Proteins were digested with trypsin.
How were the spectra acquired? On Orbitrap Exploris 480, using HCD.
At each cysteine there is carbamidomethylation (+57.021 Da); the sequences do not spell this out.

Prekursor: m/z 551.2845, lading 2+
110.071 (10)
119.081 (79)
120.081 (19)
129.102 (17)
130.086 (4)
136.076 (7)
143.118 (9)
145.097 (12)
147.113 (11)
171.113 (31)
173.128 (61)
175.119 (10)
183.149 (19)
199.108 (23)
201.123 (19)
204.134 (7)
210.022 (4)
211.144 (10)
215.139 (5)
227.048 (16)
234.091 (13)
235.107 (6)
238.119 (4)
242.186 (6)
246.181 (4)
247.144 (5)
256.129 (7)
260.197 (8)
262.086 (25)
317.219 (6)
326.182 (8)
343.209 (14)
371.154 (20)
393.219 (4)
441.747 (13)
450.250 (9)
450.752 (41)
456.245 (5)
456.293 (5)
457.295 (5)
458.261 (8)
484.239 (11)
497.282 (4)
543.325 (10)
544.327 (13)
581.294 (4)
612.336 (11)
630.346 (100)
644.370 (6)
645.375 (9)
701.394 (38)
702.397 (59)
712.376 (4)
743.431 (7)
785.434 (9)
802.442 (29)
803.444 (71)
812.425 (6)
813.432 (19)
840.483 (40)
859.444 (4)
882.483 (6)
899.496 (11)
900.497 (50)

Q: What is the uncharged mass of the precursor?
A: By the relation M = (m/z − 1.00728) × 2, M is 1100.554 Da.

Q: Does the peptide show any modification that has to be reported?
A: No reportable modification.

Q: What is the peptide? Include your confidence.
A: TCPLPGTDLK (secure, 99%)

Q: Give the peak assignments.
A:
y1-H2O: 129.102
y1-NH3: 130.086
y1: 147.113
a2: 234.091
int. PGT-H2O: 238.119
y2-H2O: 242.186
int. PGT: 256.129
y2: 260.197
b2: 262.086
int. PGTD: 371.154
y4-H2O: 458.261
int. PGTDL: 484.239
int. PLPGTD: 581.294
y6-H2O: 612.336
y6: 630.346
y7: 743.431
y8: 840.483

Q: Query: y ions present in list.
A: y1, y2, y6, y7 and y8.

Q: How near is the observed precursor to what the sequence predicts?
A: The expected m/z is 551.2841, making the error +0.8 ppm.

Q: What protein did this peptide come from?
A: Integrin alpha-V (ITGAV, P80746), residues 490 to 499; the same sequence is also encoded elsewhere (other genes: 1).

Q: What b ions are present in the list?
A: b2.